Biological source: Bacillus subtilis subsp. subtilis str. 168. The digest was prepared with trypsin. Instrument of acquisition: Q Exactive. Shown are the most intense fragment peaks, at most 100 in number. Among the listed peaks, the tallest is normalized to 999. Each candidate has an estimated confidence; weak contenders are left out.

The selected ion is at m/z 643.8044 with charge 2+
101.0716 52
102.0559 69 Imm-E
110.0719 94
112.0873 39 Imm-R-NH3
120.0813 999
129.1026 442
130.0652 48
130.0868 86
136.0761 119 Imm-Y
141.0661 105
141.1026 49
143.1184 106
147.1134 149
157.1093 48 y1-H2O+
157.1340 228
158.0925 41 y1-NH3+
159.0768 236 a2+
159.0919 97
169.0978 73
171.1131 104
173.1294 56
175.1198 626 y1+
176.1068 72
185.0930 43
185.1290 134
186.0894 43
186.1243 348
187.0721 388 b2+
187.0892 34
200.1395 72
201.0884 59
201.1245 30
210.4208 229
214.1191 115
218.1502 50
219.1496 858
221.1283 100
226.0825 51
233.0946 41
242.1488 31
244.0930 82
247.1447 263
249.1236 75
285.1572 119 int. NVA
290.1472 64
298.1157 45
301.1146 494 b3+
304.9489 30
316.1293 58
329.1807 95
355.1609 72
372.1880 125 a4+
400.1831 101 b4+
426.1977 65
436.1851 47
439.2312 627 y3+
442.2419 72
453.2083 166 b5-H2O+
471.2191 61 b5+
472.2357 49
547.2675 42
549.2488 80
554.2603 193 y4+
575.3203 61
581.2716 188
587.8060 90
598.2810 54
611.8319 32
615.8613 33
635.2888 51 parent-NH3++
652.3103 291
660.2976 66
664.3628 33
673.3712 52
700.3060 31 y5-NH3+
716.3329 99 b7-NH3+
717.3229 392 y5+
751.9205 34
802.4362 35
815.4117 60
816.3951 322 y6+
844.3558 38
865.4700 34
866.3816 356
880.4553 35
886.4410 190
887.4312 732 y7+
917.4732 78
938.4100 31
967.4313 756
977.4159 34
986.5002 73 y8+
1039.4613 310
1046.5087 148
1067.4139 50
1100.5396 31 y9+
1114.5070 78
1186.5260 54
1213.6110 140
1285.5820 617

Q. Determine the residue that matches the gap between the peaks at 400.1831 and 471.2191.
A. That is a gap of 71.0360, so it matches alanine (A) (residue mass 71.0371).

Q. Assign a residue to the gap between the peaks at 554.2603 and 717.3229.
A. The gap is 163.0626, which matches tyrosine (Y), residue mass 163.0633.

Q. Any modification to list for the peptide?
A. The answer is yes: deamidation on N8.

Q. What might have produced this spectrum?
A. GENVAVYN(+0.98)YTR
Certainty: 99%

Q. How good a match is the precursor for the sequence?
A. That is an error of +0.3 ppm, since the calculated m/z is 643.8042.

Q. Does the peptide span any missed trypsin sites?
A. No.

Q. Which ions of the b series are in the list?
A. b2, b3, b4 and b5.

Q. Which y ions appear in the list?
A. y1, y3, y4, y5, y6, y7, y8 and y9.